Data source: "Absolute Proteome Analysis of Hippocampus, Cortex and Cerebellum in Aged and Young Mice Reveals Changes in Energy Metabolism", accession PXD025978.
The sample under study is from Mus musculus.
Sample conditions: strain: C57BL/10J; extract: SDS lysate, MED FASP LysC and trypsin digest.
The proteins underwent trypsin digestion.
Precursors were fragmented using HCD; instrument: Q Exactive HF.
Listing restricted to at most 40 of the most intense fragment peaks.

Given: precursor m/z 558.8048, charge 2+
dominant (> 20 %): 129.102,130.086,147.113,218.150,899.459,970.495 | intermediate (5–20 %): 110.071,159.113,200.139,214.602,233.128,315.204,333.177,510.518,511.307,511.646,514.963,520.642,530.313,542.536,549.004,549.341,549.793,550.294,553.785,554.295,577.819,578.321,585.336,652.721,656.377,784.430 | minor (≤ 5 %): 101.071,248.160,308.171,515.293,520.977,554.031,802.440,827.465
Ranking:
* SVRELAQDAK	very high, 99%
Mods: none
Intensity explained: 68%
Backbone bonds with an ion: 6 of 9
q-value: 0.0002
Source protein: Inositol 1,4,5-trisphosphate-gated calcium channel ITPR1 (Itpr1, P11881)
Position in protein: 711-720
Protein's organism: Mus musculus
Observed mass: 1115.595 Da
Order taken from the database: V2-L5
Annotated peaks: Imm-Q (101.071), y1-H2O (129.102), y1-NH3 (130.086), y1 (147.113), a2 (159.113), y2-H2O (200.139), y2 (218.150), y3 (333.177), y9²⁺ (515.293), prec-H2O²⁺ (549.793), prec-NH3²⁺ (550.294), b5 (585.336), b6 (656.377), b7 (784.430), b8 (899.459), b9 (970.495)